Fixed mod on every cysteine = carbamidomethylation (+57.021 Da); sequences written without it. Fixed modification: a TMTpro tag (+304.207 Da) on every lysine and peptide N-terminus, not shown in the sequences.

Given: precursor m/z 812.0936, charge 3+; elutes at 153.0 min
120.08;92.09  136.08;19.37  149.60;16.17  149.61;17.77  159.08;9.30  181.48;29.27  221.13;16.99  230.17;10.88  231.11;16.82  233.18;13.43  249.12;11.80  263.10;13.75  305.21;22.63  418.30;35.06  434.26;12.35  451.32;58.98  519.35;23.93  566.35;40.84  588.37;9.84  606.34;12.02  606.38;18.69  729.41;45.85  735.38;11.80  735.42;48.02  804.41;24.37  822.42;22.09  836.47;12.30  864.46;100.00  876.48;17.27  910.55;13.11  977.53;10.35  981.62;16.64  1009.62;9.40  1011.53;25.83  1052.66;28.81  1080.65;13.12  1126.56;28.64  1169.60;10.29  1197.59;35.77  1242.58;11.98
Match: LTSEEFN[Deamidated]AIFTFYDK
ID confidence: 99%
Calculated mass: 2433.2601 Da
Matched intensity: 72%
Bond coverage: 13 of 14
Identified fragments: y(1) = 451.32, y(2) = 566.35, y(3) = 729.41, y(4) = 876.48, y(5) = 977.53, b(1) = 418.30, b(2) = 519.35, b(3) = 606.38, b(4) = 735.42, b(5) = 864.46, b(6) = 1011.53, b(7) = 1126.56, b(8) = 1197.59, b(3)-H2O = 588.37, a(5) = 836.47, a(8) = 1169.60, int. FT-CO = 221.13, int. FT-H2O = 231.11, int. FT = 249.12, int. FN[Deamidated] = 263.10, immonium F = 120.08, immonium Y = 136.08, intact tag = 305.21

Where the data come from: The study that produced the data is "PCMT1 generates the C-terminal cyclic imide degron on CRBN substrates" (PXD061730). The study's record names Homo sapiens and Mus musculus. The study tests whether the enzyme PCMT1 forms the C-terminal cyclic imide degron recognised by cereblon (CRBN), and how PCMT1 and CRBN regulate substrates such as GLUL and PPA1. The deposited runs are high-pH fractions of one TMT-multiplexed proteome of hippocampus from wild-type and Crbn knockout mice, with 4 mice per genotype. Recorded for this sample: run type: fraction series; material: hippocampus; tmt channels: wild type and Crbn knockout mice (4 each); fraction: 10. The protease used was trypsin. Data were collected with HCD fragmentation on Orbitrap Eclipse.